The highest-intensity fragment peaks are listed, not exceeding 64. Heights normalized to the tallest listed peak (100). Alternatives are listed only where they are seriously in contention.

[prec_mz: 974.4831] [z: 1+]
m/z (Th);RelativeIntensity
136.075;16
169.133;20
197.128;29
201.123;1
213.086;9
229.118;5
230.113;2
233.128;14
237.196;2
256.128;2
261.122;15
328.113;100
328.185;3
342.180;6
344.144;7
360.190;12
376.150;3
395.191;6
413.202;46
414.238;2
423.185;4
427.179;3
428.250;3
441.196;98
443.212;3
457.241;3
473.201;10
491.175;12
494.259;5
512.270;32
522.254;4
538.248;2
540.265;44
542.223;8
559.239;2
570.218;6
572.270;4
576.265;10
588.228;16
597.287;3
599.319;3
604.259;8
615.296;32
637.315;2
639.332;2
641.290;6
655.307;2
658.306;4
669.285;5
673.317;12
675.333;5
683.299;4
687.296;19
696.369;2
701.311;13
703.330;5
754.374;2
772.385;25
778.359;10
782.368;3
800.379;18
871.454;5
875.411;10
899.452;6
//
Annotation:
imm Y	136.075
a2	169.133
b2	197.128
int(PDD)	328.113
int(DLV)	328.185
int(DDL)	344.144
b3	360.190
int(YPD)	376.150
int(PDDL)	441.196
int(DDLV)	443.212
b4	457.241
int(PYPD)	473.201
int(YPDD)	491.175
int(PDDLV)	540.265
b5	572.270
int(PYPDD)	588.228
y6-H2O	597.287
y6	615.296
b6-H2O	669.285
b6	687.296
int(PYPDDL)	701.311
a7	772.385
y7	778.359
b7-H2O	782.368
b7	800.379
a8	871.454
y8	875.411
b8	899.452
Call: VPYPDDLVG
Chance of being right: 0.99
Modifications: none
Elemental formula: C45H67N9O15
Mass error: +0.2 ppm
Cleavages seen: 8 of 8
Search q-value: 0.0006
Source protein: Superkiller complex protein 2 (SKIC2, Q15477)
Measured neutral mass: 973.476 Da
Order not shown by the fragments: none

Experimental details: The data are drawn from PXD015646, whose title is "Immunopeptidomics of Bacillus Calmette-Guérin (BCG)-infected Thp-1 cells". Sample details: organism: Homo sapiens infected with Mycobacterium bovis BCG; strain: THP-1; material: macrophage-like cells (PMA-differentiated); treatment: infection with BCG-GFP; extract: HLA class I-bound peptides (W6/32 immunoprecipitation); fraction: pooled odd HPLC fractions. These peptides were analyzed without prior protease digestion. MS used: Orbitrap Fusion Lumos.